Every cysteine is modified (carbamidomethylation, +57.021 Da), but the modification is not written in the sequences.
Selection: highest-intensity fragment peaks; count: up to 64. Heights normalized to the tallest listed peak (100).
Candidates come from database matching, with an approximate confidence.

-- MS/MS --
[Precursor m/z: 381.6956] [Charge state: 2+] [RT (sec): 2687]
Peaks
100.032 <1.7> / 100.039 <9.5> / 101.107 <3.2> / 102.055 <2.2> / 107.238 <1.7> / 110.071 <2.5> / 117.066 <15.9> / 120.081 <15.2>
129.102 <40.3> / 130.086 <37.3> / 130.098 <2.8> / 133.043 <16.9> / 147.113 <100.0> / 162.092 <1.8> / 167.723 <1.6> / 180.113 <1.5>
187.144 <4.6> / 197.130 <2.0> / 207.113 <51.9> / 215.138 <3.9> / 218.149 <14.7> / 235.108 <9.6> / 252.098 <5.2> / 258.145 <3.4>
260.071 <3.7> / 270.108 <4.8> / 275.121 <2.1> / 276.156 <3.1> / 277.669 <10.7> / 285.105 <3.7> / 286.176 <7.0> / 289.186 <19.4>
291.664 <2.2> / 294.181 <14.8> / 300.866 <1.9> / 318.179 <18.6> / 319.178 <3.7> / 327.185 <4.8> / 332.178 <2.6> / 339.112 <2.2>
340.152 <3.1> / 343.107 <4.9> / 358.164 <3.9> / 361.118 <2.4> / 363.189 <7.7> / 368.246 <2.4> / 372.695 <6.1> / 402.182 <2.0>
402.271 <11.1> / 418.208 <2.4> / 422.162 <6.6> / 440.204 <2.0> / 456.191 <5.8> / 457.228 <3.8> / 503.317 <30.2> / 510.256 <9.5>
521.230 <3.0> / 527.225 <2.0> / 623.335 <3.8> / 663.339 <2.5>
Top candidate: (fo)-ACTLAAK - 0.90
Molecular formula: C31H55N9O11S; Theoretical neutral mass: 761.3742 Da; Share of listed intensity explained: 56%; From protein: Dihydrolipoyllysine-residue succinyltransferase component of 2-oxoglutarate dehydrogenase complex, mitochondrial (KGD2, P19262); Order not shown by the fragments: none
Matched peaks: 100.039 is b_1, 101.107 is Imm-K, 129.102 is y_1-H2O, 130.086 is y_1-NH3, 133.043 is Imm-C(cam), 147.113 is y_1, 187.144 is internal TL-CO, 197.130 is internal TL-H2O, 215.138 is internal TL, 218.149 is y_2, 260.071 is b_2, 286.176 is internal TLA, 289.186 is y_3, 332.178 is y_6++, 343.107 is b_3-H2O, 361.118 is b_3, 402.271 is y_4, 456.191 is b_4-H2O, 503.317 is y_5, 527.225 is b_5-H2O

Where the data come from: Organism of origin: Saccharomyces cerevisiae. The sample: material: mitochondria. Digestion enzyme: trypsin. MS instrument: Orbitrap Exploris 480.